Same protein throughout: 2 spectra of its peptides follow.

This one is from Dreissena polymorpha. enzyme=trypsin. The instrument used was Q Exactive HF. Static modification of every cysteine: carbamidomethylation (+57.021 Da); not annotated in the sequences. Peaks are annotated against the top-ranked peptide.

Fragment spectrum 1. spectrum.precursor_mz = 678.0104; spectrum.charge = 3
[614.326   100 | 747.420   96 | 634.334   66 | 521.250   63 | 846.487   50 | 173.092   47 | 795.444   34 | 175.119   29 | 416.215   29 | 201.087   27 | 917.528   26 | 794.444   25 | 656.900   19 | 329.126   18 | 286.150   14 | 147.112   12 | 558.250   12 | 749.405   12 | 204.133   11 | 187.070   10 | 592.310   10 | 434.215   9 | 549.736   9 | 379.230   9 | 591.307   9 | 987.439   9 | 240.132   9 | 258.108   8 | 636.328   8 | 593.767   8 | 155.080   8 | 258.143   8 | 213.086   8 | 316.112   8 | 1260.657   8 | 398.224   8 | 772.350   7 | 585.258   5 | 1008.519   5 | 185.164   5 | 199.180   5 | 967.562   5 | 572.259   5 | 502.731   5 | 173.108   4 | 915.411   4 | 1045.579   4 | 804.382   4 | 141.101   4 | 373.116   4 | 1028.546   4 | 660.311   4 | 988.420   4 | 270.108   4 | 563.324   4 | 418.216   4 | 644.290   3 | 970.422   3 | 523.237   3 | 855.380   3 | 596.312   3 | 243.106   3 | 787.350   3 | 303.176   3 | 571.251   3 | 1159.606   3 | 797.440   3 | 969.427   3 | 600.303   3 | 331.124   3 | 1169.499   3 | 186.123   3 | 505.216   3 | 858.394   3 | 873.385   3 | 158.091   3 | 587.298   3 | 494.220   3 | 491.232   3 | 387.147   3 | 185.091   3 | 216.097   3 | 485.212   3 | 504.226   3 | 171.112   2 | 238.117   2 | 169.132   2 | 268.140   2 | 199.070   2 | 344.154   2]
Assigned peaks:
175.119,y1
303.176,y2
434.215,y3
521.250,y4
634.334,y5
747.420,y6
846.487,y7
917.528,y8
1045.579,y9
1159.606,y10
1260.657,y11
592.310,y15³⁺
201.087,b2
258.108,b3
387.147,b4
644.290,b6
772.350,b7
873.385,b8
987.439,b9
494.220,b9²⁺
558.250,b10²⁺
593.767,b11²⁺
158.091,y1-NH3
286.150,y2-NH3
504.226,y4-NH3
1028.546,y9-NH3
855.380,b8-H2O
969.427,b9-H2O
970.422,b9-NH3
485.212,b9-H2O²⁺
549.736,b10-NH3²⁺
1169.499,b11-NH3
585.258,b11-NH3²⁺
173.092,a2
171.112,internal AV
187.070,internal EG
216.097,internal TN
240.132,internal EK-H2O
243.106,internal NQ
258.143,internal EK
316.112,internal EGE
344.154,internal QTN
Proposed peptide: AEGEEKQTNQAVLISMQR 0.99

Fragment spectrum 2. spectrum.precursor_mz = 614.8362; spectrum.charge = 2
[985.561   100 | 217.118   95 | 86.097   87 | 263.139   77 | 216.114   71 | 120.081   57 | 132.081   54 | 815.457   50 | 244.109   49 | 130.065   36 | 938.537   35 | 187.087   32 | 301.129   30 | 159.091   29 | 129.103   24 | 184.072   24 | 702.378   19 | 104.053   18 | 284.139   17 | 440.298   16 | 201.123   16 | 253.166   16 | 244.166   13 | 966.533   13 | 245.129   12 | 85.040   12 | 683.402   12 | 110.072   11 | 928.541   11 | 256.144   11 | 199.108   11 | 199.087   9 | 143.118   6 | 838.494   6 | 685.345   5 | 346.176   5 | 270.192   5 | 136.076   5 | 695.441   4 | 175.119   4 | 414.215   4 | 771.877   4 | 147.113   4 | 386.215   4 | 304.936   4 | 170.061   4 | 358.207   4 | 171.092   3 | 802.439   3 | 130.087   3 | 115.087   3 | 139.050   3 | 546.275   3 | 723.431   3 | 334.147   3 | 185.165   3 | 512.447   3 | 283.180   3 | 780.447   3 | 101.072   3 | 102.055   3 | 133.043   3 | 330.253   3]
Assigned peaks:
263.139,y2
546.275,y4
702.378,y5
815.457,y6
928.541,y7
985.561,y8
244.109,b2
301.129,b3
414.215,b4
683.402,b6
780.447,b7
966.533,b8
245.129,y2-H2O
685.345,y5-NH3
216.114,a2
938.537,a8
256.144,internal PW-CO
270.192,internal IR
284.139,internal PW
440.298,internal GIIR
86.097,Imm-L/I
120.081,Imm-F
159.091,Imm-W
Proposed peptide: GWGIIRPWPF 0.99

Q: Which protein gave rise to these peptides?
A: Uncharacterized protein (DPMN_108715, A0A9D4K9F4).

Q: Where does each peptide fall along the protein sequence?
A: GWGIIRPWPF (672-681), AEGEEKQTNQAVLISMQR (925-942).

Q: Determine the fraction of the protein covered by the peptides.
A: The peptides include 28 of the 1146 residues of the protein (2%).